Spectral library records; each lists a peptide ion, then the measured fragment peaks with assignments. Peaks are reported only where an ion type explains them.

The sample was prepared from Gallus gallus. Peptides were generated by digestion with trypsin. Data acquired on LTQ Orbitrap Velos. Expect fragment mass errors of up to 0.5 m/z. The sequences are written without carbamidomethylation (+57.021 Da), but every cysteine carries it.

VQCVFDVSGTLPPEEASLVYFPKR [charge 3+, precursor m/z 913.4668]
388.29 24 b3
400.49 21 y3
487.29 31 b4
710.53 40 y5
731.42 36 b6-H2O
767.29 999 y13^2
809.81 22 y6
823.55 78 y14^2
848.47 97 b7
849.62 46 b7 iso1
946.41 540 y17^2
995.71 96 y18^2
1053.23 140 y19^2
1176.19 73 y21^2
1188.78 76 b11-H2O
1206.82 60 b11
1207.73 56 b11 iso1
1256.63 424 y22^2
1533.01 53 y13
1534.10 25 y13 iso1
Assignment confidence: 99%

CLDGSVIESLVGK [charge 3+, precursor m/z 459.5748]
204.11 71 y2
303.30 69 y3
364.45 116 b7-H2O^2 or y7-H2O^2
373.29 689 y7^2 or b7^2
416.27 61 y4
422.92 27 y8^2
472.48 25 b9-H2O^2
481.24 33 b9^2
503.38 239 y5
504.51 51 y5 iso1
515.24 58 b5-H2O
516.19 18 b5-H2O iso1
528.89 114 b10-H2O^2
533.30 81 b5
534.43 11 b5 iso1
538.07 67 b10^2
587.44 140 b11^2
614.37 277 b6-H2O
632.46 999 y6
633.40 186 y6 iso1
745.58 199 y7
746.60 52 y7 iso1
Assignment confidence: 99%

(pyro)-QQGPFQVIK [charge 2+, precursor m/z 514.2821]
146.96 93 y1
212.21 30 a2
240.03 157 b2
260.13 272 y2
297.22 46 b3
359.23 308 y3
360.23 43 y3 iso1
394.78 210 y7^2
487.35 399 y4
488.35 124 y4 iso1
523.20 34 b5-H2O
541.27 171 b5
542.31 47 b5 iso1
617.42 103 y5-NH3
634.45 59 y5
669.41 153 b6
731.52 126 y6
732.54 44 y6 iso1
751.45 33 b7-NH3
768.49 460 b7
769.45 129 b7 iso1
788.54 266 y7
789.71 72 y7 iso1
864.56 63 b8-NH3
881.53 999 b8
882.56 376 b8 iso1
Assignment confidence: 99%

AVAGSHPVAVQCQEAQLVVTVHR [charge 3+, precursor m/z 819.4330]
411.22 251 y3
512.34 350 y4
523.59 254 y13^3
611.43 999 y5
710.48 849 y6
711.37 437 y6 iso1
717.78 708 b14^2
719.51 498 b8
744.61 235 b15-H2O^2
753.53 538 b15^2
763.03 509 y21^3
775.54 260 y13-H2O^2
784.64 529 y13^2
823.54 320 y7
873.86 191 b17^2
889.67 450 b10
951.71 238 y8
967.84 817 y17^2
1017.74 402 b11
1018.87 204 b11 iso1
1022.72 508 y9
1023.92 245 y9 iso1
1108.32 245 y20^2
1141.78 279 b22^2
1505.92 192 b15
Assignment confidence: 99%